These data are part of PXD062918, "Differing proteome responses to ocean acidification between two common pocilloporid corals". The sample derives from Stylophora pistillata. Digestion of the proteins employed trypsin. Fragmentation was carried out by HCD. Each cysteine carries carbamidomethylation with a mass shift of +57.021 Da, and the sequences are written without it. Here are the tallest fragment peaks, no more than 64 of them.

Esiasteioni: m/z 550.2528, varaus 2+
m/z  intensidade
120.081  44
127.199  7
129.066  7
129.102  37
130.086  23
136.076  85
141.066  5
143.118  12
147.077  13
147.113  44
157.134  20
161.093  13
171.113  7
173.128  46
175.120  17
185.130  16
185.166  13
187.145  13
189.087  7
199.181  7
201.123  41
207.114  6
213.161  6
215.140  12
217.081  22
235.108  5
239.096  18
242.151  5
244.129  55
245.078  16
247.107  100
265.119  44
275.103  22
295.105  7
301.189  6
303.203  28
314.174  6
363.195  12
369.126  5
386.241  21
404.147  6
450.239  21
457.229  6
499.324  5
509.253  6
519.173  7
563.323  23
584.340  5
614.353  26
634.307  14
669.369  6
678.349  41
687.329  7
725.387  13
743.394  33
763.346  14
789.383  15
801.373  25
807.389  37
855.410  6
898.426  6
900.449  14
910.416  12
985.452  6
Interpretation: EYEDLM[Oxidation]GVK
Conf.: 0.99
Other candidates: none
Theoretical neutral mass: 1098.4903 Da | Precursor mass error: +0.7 ppm | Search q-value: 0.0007 | Protein's organism: Stylophora pistillata | Residues whose order the peaks leave open: E1-Y2, G7-V8
Peaks accounted for: y1 = 147.113 | y3 = 303.203 | y4 = 450.239 | y5 = 563.323 | y6 = 678.349 | y7 = 807.389 | y1-H2O = 129.102 | y1-NH3 = 130.086 | y4-CH4SO = 386.241 | y5-CH4SO = 499.324 | y6-CH4SO = 614.353 | y7-CH4SO = 743.394 | y7-H2O = 789.383 | b2-H2O = 275.103 | b3-H2O = 404.147 | b4-H2O = 519.173 | a2 = 265.119 | imm. Y = 136.076